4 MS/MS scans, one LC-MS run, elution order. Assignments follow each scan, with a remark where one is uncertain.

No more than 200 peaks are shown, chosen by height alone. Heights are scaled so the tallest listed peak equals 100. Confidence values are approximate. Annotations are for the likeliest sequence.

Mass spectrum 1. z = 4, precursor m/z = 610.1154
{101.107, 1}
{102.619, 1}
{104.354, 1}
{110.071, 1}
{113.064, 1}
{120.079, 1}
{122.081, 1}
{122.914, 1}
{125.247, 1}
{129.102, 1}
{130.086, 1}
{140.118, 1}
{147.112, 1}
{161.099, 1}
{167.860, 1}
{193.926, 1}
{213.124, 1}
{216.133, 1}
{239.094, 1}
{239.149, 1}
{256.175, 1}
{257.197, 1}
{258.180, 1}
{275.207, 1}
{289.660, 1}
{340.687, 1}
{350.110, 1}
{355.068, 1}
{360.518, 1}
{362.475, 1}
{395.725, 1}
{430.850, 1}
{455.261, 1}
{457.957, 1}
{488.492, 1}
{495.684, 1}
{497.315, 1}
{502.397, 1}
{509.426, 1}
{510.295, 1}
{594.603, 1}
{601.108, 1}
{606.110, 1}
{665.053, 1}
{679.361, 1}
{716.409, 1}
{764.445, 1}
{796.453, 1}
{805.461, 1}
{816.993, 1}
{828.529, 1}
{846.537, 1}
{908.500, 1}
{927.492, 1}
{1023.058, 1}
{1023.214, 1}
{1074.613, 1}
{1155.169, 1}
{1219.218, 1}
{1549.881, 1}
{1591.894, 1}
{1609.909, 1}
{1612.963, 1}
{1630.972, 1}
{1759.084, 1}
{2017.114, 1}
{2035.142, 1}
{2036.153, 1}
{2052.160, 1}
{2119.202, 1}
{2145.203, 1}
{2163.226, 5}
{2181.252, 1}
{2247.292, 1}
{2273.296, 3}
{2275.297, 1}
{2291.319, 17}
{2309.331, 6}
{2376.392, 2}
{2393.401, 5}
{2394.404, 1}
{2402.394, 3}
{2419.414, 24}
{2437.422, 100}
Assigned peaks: 101.107 (Imm-K), 110.071 (Imm-H), 120.079 (b2-NH3 2+), 129.102 (y1-H2O), 130.086 (y1-NH3), 147.112 (y1), 239.149 (b2-NH3), 256.175 (b2), 257.197 (y2-H2O), 258.180 (y2-NH3), 275.207 (y2), 289.660 (b5 2+), 395.725 (b7-NH3 2+), 457.957 (y12 3+), 679.361 (b6), 764.445 (b21 3+), 796.453 (b14 2+), 828.529 (y8-H2O), 846.537 (y8), 908.500 (b8), 1219.218 (p 2+), 1591.894 (b14), 1612.963 (y15-H2O), 1630.972 (y15), 1759.084 (y16), 2017.114 (b19-H2O), 2035.142 (b19), 2036.153 (b19 iso1), 2145.203 (b20-H2O), 2163.226 (b20), 2273.296 (b21-H2O), 2291.319 (b21), 2437.422 (p)
Peptide call: VRGQHTKTTGRRGRTVGVSKKK [60%]

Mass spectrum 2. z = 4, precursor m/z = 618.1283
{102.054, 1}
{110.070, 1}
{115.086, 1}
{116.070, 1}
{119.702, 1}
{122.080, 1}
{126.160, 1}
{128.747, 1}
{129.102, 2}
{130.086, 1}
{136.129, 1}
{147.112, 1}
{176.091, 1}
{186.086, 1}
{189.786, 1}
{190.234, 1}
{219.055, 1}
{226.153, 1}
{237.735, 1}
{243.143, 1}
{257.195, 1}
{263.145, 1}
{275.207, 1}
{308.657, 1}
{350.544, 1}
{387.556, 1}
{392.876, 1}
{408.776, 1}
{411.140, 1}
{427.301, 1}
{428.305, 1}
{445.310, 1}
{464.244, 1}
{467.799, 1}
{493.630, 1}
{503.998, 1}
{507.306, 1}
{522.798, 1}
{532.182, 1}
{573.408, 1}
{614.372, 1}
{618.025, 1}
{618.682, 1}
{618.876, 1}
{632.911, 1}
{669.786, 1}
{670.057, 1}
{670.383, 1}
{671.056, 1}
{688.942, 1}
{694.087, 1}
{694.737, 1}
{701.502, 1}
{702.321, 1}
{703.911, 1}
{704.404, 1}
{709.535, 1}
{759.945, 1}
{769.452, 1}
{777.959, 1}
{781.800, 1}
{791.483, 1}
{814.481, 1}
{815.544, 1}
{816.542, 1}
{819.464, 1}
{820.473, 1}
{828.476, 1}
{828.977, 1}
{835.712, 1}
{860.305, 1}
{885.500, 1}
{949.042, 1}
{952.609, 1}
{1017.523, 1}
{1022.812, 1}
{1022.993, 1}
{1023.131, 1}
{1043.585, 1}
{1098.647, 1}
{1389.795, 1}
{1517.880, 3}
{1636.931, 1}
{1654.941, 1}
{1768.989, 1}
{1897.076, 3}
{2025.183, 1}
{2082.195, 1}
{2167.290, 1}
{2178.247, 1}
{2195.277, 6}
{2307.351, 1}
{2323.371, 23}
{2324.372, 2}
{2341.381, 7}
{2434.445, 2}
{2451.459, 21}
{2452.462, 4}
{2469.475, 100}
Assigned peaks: 110.070 (Imm-H), 129.102 (y1-H2O), 130.086 (y1-NH3), 147.112 (y1), 226.153 (b2), 257.195 (y2-H2O), 275.207 (y2), 427.301 (y4-H2O), 428.305 (y4-H2O iso1), 445.310 (y4), 573.408 (y5), 694.737 (b17 3+), 701.502 (y6), 791.483 (y19 3+), 815.544 (y7), 816.542 (y7 iso1), 819.464 (b13-NH3 2+), 949.042 (b15 2+), 952.609 (y8), 1043.585 (b8), 1389.795 (b11), 1517.880 (b12), 1636.931 (b13-H2O), 1654.941 (b13), 1768.989 (b14), 1897.076 (b15), 2025.183 (b16), 2082.195 (b17), 2167.290 (a18), 2178.247 (b18-NH3), 2195.277 (b18), 2323.371 (b19), 2324.372 (b19 iso1), 2469.475 (p)
Peptide call: PKFLRNMRFAKKHNKKGLKK [90%]
Precursor error: +2.0 ppm | Intensity explained: 78% | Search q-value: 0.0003 | Protein: Large ribosomal subunit protein eL29 (RPL29, Q58DW3) | Protein positions: 37-56

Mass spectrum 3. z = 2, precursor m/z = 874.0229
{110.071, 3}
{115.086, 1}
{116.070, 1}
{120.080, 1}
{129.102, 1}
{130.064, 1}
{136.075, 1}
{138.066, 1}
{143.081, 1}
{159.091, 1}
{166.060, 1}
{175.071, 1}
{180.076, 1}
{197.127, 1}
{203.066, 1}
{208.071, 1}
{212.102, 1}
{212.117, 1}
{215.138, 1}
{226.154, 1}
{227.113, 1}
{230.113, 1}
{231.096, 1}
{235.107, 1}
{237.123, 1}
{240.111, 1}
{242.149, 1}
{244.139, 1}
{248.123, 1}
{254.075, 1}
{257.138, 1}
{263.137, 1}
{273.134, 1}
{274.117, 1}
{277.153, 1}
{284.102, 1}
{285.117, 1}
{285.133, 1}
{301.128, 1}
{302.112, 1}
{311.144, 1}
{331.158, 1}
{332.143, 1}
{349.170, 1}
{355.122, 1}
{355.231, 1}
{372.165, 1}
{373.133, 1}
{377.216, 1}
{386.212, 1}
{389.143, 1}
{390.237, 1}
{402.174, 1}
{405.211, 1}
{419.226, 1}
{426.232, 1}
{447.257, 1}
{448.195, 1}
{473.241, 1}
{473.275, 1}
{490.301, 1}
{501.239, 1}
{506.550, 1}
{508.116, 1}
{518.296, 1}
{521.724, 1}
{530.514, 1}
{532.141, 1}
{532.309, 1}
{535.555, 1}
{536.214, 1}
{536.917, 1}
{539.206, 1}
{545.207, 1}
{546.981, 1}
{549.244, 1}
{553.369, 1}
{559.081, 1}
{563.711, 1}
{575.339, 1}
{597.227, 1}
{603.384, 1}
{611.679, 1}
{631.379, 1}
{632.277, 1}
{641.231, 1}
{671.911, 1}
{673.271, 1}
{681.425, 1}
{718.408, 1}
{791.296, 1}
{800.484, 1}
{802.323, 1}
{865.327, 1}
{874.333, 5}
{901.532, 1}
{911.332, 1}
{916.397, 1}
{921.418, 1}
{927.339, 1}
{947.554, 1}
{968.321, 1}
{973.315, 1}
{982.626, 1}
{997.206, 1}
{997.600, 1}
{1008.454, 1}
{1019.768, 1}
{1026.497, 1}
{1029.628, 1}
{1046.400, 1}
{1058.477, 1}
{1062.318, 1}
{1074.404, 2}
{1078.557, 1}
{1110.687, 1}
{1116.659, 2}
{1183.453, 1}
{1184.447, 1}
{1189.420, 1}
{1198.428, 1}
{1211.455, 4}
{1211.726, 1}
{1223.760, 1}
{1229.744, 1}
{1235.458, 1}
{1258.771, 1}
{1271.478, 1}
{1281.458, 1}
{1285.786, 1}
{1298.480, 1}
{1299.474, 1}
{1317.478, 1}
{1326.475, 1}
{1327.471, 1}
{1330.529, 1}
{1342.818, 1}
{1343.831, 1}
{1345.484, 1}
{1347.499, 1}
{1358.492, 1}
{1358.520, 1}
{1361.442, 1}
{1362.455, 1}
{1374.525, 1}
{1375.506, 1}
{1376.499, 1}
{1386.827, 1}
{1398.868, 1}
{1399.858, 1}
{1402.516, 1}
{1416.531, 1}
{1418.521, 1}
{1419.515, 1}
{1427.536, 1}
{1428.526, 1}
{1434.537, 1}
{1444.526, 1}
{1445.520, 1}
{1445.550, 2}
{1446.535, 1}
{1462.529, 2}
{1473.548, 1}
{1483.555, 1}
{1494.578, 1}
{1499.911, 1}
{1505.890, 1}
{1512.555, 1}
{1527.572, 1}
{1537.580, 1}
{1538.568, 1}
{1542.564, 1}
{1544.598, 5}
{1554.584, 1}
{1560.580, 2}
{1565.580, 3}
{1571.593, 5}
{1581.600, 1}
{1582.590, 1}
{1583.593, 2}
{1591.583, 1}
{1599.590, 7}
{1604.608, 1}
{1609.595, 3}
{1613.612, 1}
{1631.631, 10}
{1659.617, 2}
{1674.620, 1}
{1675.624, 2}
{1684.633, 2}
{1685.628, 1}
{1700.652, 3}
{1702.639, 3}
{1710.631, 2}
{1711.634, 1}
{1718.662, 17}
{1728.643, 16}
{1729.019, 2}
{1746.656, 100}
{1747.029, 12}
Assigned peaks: 115.086 (a2), 136.075 (Imm-Y), 143.081 (b2), 230.113 (y2-H2O), 231.096 (y2-NH3), 242.149 (b3), 248.123 (y2), 331.158 (y3-H2O), 332.143 (y3-NH3), 349.170 (y3), 377.216 (a4), 405.211 (b4), 490.301 (a5), 518.296 (b5), 575.339 (y5), 603.384 (a6), 631.379 (b6), 671.911 (y12 2+), 718.408 (b7), 800.484 (y7), 901.532 (y8), 947.554 (b9), 1029.628 (y9), 1116.659 (y10), 1211.726 (y11-H2O), 1229.744 (y11), 1285.786 (b12), 1342.818 (y12), 1343.831 (y12 iso1), 1398.868 (b13), 1499.911 (b14), 1505.890 (y13), 1747.029 (p)
Peptide call: AAVYLLSKTPKLLTQT [60%]

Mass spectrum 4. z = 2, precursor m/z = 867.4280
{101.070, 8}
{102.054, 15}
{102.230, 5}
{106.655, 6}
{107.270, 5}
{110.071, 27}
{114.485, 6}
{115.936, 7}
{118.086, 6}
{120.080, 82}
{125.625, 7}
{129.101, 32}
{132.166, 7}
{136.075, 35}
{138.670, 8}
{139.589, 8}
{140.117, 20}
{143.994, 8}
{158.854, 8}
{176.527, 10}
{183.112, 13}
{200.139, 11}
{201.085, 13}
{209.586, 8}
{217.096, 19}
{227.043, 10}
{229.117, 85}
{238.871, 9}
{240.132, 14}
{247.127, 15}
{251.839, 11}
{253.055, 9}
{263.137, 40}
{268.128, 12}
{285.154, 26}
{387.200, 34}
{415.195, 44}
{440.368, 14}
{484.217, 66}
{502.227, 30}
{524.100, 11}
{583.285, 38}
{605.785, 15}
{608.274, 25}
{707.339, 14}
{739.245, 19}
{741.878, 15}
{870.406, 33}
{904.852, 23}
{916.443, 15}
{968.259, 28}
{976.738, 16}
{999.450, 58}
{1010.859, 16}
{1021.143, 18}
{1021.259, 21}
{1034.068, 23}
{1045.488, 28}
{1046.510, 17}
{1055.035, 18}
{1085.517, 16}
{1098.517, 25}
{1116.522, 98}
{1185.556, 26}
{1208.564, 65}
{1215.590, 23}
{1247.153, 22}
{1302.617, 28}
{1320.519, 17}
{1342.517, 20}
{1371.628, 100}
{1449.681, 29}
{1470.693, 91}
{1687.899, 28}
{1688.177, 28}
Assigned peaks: 101.070 (a1), 102.054 (Imm-E), 110.071 (Imm-H), 118.086 (y1), 120.080 (Imm-F), 136.075 (Imm-Y), 201.085 (internal AE), 229.117 (y2-H2O), 247.127 (y2), 263.137 (internal VY), 268.128 (b3-NH3), 285.154 (b3), 415.195 (b4-NH3), 502.227 (b5-NH3), 916.443 (y8), 1045.488 (y9), 1098.517 (y10-H2O), 1116.522 (y10), 1208.564 (b12-NH3), 1215.590 (y11), 1302.617 (y12), 1371.628 (b13-NH3), 1449.681 (y13), 1470.693 (b14-NH3)
Peptide call: QGVFSVAENGHVYVEV [99%]
Precursor error: -0.3 ppm | Intensity explained: 51% | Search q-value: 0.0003 | Protein: Transforming growth factor beta receptor type 3 (TGFBR3, A0A3Q1M0W4) | Protein positions: 619-634

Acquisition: Species: Bos taurus. No protease step here; the peptides were measured undigested.